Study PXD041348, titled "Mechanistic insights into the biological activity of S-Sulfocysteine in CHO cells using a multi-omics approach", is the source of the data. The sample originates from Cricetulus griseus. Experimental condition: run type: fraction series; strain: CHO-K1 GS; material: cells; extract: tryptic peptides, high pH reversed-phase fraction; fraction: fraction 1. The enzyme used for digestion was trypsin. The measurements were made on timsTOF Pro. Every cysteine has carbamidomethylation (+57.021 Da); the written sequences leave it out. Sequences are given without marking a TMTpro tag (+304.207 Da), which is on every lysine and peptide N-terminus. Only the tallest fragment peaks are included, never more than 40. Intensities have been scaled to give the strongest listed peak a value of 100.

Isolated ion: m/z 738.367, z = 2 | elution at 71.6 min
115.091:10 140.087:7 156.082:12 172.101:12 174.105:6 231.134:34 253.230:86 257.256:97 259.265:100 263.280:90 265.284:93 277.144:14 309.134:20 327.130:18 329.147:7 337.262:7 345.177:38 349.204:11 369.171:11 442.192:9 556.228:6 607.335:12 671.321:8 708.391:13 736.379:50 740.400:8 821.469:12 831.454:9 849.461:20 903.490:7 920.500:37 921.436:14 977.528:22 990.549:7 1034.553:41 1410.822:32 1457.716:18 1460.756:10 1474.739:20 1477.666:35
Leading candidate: SSQELAGGPGDGP (high)
PTMs: only the fixed ones | Elemental formula: C55[13C]7H99N15[15N]2O24 | Backbone bonds with an ion: 6 of 12 | Measured neutral mass: 1474.719 Da | Residues the ladder does not order: S1-Q3, P9-P13
Peak annotations:
115.091 10 ?
140.087 7 ?
156.082 12 ?
172.101 12 ?
174.105 6 ?
231.134 34 ?
253.230 86 ?
257.256 97 ?
259.265 100 ?
263.280 90 ?
265.284 93 ?
277.144 14 ?
309.134 20 ?
327.130 18 y4-H2O
329.147 7 ?
337.262 7 ?
345.177 38 ?
349.204 11 ?
369.171 11 ?
442.192 9 y5
556.228 6 ?
607.335 12 b3
671.321 8 ?
708.391 13 ?
736.379 50 b4
740.400 8 ?
821.469 12 a5
831.454 9 b5-H2O
849.461 20 b5
903.490 7 ?
920.500 37 b6
921.436 14 ?
977.528 22 b7
990.549 7 ?
1034.553 41 ?
1410.822 32 ?
1457.716 18 ?
1460.756 10 ?
1474.739 20 ?
1477.666 35 ?